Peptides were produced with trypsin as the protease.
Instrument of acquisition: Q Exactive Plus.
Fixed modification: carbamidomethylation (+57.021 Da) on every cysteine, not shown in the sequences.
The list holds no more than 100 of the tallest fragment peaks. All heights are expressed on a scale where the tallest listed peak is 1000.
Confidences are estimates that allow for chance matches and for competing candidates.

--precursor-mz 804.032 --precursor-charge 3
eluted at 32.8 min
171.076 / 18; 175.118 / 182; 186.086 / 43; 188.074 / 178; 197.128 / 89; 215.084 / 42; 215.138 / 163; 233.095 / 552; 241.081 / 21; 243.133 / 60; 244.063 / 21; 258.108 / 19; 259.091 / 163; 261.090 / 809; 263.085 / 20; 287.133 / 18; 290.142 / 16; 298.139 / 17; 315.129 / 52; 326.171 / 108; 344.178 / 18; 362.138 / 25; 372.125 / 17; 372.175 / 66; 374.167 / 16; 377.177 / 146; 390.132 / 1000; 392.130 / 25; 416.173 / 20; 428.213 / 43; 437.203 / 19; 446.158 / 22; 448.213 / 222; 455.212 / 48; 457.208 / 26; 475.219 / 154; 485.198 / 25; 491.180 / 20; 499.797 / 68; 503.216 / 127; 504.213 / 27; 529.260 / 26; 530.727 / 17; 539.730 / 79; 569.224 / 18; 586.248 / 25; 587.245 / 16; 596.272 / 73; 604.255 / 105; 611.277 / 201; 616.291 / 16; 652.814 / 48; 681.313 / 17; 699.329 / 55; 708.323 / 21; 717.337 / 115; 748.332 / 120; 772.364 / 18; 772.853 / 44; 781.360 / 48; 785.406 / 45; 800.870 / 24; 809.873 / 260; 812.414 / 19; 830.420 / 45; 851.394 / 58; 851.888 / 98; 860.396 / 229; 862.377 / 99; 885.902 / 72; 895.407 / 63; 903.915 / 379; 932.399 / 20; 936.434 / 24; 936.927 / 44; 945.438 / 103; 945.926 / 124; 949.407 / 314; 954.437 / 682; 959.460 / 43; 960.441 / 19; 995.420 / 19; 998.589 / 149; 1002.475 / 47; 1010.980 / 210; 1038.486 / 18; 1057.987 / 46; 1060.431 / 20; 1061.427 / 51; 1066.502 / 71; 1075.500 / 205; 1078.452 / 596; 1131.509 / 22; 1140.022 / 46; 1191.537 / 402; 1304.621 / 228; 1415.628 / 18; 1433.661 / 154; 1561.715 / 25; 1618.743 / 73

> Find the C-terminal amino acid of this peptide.
Residue: arginine (R).

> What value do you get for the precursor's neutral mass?
2409.074 Da [(m/z − 1.00728) × 3].

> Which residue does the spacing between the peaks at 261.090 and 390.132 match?
They sit 129.042 apart, and that matches glutamate (E) (residue mass 129.043).

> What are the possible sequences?
* MEEITSTGQELIESNHYASDR | 99%

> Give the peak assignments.
175.118: y1, 186.086: internal GQ, 197.128: internal IT-H2O, 215.138: internal IT, 233.095: a2, 241.081: internal EE-H2O, 243.133: internal EI, 258.108: internal QE, 259.091: internal EE, 261.090: b2, 287.133: internal TGQ, 290.142: y2, 315.129: internal GQE, 326.171: internal EIT-H2O, 344.178: internal EIT, 362.138: a3, 372.125: b3-H2O, 372.175: internal EEI, 374.167: internal STGQ, 377.177: y3, 390.132: b3, 428.213: internal GQEL, 448.213: y4, 475.219: a4, 503.216: b4, 530.727: y9-H2O^2, 539.730: y9^2, 586.248: b5-H2O, 596.272: y10^2, 611.277: y5, 652.814: y11^2, 708.323: y12-H2O^2, 717.337: y12^2, 748.332: y6, 772.364: y13-H2O^2, 772.853: y13-NH3^2, 781.360: y13^2, 800.870: y14-H2O^2, 809.873: y14^2, 851.394: y15-H2O^2, 851.888: y15-NH3^2, 860.396: y15^2, 862.377: y7, 895.407: y16-NH3^2, 903.915: y16^2, 945.438: y17-H2O^2, 945.926: y17-NH3^2, 949.407: y8, 954.437: y17^2, 1002.475: y18-NH3^2, 1010.980: y18^2, 1061.427: y9-NH3, 1066.502: y19-H2O^2, 1075.500: y19^2, 1078.452: y9, 1131.509: y20-NH3^2, 1140.022: y20^2, 1191.537: y10, 1304.621: y11, 1433.661: y12, 1561.715: y13, 1618.743: y14

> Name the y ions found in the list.
y1, y2, y3, y4, y5, y6, y7, y8, y9, y10, y11, y12, y13, y14, y15, y16, y17, y18, y19 and y20.

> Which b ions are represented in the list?
b2, b3 and b4.